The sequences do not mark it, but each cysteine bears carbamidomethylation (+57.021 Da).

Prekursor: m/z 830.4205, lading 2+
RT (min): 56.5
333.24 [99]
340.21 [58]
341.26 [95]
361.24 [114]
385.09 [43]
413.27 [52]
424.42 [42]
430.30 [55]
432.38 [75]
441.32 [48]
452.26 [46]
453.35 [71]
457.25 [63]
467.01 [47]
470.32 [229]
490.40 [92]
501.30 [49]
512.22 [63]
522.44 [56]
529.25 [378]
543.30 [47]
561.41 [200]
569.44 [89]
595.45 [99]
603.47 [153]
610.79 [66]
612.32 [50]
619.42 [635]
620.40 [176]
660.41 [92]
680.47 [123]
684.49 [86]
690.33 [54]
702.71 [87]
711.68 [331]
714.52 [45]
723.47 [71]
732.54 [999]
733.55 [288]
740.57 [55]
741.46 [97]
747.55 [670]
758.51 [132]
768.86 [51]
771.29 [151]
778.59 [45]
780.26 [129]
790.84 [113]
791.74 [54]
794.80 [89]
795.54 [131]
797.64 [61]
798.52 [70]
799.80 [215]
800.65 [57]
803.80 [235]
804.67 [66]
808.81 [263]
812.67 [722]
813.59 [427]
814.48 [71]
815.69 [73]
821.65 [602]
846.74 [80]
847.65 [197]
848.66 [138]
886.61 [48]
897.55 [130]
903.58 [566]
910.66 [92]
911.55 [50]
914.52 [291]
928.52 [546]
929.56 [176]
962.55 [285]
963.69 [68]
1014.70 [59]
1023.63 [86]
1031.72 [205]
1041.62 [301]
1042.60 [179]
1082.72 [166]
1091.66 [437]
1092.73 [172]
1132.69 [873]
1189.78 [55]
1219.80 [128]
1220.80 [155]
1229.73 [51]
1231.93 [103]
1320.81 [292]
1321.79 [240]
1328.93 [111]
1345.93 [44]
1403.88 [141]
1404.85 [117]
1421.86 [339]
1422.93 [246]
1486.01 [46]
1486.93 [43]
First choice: THTTKEDDIPSFIR
Match probability: 0.99
Lower-ranked matches: nothing close
Mods: none; Chemical formula: C72H114N20O25; Monoisotopic mass: 1658.8264 Da; Precursor mass error: +0.0 ppm; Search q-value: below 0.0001; Observed mass: 1658.826 Da
Interpreted peaks:
732.54,y6+
619.42,y5+
821.65,precursor-H2O++
928.52,b8+
1091.66,y9+
1421.86,y12+
711.68,y12++
1041.62,b9+
1320.81,y11+
733.55,y6+ M+1
962.55,y8+
1422.93,y12+ M+1
1321.79,y11+ M+1
847.65,y7+
1042.60,b9+ M+1
929.56,b8+ M+1
620.40,y5+ M+1
1092.73,y9+ M+1
1403.88,y12-H2O+
848.66,y7+ M+1
795.54,b7-H2O+
780.26,y13++
1219.80,y10+
680.47,b6-H2O+
569.44,b5+
1023.63,b9-H2O+
963.69,y8+ M+1
340.21,b3+
522.44,y4+
413.27,a4+
441.32,b4+
714.52,y6-H2O+

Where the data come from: Source species: Staphylococcus aureus subsp. aureus str. Newman. Digestion protease: trypsin. Which fragmentation method? CID. The fragment scans are low resolution (about ±0.5 m/z).